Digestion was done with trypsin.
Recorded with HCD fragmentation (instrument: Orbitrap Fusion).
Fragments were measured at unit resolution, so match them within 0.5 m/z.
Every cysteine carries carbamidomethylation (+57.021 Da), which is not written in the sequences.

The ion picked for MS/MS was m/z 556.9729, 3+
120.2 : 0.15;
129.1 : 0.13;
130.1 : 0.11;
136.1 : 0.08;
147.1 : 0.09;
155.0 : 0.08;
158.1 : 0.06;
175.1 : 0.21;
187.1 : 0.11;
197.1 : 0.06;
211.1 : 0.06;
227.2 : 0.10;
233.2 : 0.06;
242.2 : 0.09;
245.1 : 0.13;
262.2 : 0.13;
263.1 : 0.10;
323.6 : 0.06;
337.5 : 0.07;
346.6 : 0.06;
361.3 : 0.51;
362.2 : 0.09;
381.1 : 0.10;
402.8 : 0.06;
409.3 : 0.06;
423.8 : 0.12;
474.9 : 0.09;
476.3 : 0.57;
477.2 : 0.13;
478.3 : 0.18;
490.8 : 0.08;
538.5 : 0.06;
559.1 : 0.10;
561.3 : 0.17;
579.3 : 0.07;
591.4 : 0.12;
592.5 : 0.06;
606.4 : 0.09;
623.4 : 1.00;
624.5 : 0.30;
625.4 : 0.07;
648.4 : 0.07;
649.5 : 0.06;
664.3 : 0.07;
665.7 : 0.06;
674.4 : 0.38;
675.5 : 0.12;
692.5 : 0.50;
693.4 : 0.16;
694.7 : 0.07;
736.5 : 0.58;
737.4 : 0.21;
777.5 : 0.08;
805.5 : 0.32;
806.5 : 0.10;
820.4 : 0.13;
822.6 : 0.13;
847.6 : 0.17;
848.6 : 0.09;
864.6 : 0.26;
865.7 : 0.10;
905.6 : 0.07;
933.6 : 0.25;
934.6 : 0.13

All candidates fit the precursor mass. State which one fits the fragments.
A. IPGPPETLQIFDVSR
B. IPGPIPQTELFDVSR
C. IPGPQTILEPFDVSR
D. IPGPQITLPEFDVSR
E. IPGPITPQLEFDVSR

A fits best.

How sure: 99%
Ions assigned: 120.2 is immonium F; 158.1 is y1-NH3; 175.1 is y1; 211.1 is b2; 262.2 is y2; 361.3 is y3; 362.2 is y3+i; 423.8 is y7-H2O²⁺; 476.3 is y4; 477.2 is y4+i; 591.4 is b6; 592.5 is b6+i; 606.4 is y5-NH3; 623.4 is y5; 624.5 is y5+i; 674.4 is b7-H2O; 675.5 is b7-H2O+i; 692.5 is b7; 693.4 is b7+i; 736.5 is y6; 737.4 is y6+i; 805.5 is b8; 806.5 is b8+i; 864.6 is y7; 865.7 is y7+i; 933.6 is b9; 934.6 is b9+i